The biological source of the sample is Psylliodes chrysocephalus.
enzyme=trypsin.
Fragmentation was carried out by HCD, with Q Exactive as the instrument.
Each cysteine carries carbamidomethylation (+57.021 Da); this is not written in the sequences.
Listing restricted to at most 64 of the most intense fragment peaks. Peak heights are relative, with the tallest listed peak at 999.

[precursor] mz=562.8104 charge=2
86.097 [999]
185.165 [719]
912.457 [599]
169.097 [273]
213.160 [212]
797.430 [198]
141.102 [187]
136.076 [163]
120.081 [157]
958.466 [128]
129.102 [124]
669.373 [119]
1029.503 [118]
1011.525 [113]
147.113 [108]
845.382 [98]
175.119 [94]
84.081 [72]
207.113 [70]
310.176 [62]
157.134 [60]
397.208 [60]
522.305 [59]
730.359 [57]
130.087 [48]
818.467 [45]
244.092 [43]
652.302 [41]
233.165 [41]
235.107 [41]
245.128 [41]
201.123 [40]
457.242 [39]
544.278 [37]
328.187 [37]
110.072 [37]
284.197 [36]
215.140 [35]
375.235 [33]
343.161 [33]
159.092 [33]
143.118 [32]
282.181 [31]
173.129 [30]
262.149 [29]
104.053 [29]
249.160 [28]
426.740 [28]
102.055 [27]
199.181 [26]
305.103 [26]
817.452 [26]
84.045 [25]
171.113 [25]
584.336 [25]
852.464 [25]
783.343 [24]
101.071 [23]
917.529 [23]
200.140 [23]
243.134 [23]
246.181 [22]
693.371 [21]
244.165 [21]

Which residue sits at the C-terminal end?
Arginine (R)

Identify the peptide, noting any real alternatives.
IVDGAFFLSR
Conf.: 99%

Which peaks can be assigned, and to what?
175.119 [y1], 262.149 [y2], 375.235 [y3], 522.305 [y4], 669.373 [y5], 797.430 [y7], 912.457 [y8], 1011.525 [y9], 213.160 [b2], 328.187 [b3], 310.176 [b3-H2O], 185.165 [a2], 173.129 [int LS-CO], 201.123 [int LS], 244.092 [int DGA], 343.161 [int VDGA], 86.097 [L/I immonium], 120.081 [F immonium]

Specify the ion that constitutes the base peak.
m/z 86.097 corresponds to L/I immonium, i.e. the immonium ion of leucine or isoleucine.

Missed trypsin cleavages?
Zero.

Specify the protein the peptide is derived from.
MIT domain-containing protein (PSYICH_LOCUS1016, A0A9P0G6K8), residues 294 to 303.

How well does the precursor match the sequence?
The computed m/z is 562.8086; the error is therefore +3.2 ppm.